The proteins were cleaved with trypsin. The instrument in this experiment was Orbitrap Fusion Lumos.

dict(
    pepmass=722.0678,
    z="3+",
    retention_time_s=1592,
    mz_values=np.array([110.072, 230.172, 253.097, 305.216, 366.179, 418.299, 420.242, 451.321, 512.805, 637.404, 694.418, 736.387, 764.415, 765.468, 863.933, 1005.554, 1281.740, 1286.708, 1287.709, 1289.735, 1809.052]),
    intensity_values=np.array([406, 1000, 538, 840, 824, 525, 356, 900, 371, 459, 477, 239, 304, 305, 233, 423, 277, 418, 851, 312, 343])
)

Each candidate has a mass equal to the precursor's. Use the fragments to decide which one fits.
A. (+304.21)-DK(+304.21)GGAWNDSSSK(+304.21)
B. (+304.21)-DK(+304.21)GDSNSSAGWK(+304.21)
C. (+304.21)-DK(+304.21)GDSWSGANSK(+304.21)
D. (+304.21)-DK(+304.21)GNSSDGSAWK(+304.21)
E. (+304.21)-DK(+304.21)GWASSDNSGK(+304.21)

Which one? B, (+304.21)-DK(+304.21)GDSNSSAGWK(+304.21). Matches among the b and y ions: 2 for A, 6 for B, 3 for C, 3 for D and 2 for E.

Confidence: 99%
Peak annotations: intact tag (305.216), b1 (420.242), y1 (451.321), b4 2+ (512.805), y2 (637.404), y3 (694.418), b10 2+ (764.415), y4 (765.468)